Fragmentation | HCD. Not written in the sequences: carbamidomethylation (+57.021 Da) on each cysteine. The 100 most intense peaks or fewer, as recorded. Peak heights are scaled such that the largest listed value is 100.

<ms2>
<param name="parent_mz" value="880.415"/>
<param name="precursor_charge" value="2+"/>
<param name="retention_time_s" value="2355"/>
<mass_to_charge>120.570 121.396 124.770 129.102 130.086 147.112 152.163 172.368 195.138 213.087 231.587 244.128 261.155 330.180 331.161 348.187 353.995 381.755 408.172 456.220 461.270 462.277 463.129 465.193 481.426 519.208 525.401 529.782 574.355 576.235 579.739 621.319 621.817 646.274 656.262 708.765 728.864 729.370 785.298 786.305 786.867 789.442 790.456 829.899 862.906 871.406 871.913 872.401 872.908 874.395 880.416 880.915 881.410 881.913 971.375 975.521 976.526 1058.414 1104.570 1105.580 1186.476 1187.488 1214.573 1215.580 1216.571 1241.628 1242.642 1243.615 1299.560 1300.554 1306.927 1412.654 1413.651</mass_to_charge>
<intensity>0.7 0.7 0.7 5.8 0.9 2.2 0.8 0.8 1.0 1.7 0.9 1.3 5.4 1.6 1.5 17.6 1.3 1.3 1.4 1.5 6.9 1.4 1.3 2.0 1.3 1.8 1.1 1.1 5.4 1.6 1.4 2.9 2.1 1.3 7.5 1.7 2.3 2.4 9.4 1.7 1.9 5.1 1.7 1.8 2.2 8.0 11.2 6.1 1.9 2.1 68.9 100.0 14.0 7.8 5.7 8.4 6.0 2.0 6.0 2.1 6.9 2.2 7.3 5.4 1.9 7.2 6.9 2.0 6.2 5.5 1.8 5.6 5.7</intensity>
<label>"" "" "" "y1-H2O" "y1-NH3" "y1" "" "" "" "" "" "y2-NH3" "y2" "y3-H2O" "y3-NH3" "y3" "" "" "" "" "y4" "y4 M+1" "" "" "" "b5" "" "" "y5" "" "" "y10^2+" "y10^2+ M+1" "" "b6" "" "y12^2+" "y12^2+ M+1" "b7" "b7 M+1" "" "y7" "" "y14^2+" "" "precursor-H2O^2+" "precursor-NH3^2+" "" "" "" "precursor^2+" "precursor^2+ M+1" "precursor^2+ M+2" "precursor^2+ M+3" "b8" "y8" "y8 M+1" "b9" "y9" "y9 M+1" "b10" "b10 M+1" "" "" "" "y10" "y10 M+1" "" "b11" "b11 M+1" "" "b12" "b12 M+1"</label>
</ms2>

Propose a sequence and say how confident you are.
TSDSQHEWSQLLSNK - firm, 99%

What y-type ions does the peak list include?
y1, y2, y3, y4, y5, y7, y8, y9, y10, y12 and y14.

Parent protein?
Kinesin-like protein KIF6 (KIF6, Q6ZMV9), residues 712 to 726.

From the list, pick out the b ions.
b5, b6, b7, b8, b9, b10, b11 and b12.

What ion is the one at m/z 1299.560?
What appears at m/z 1299.560 is b11, namely the first 11 residues (TSDSQHEWSQL), charge 1+.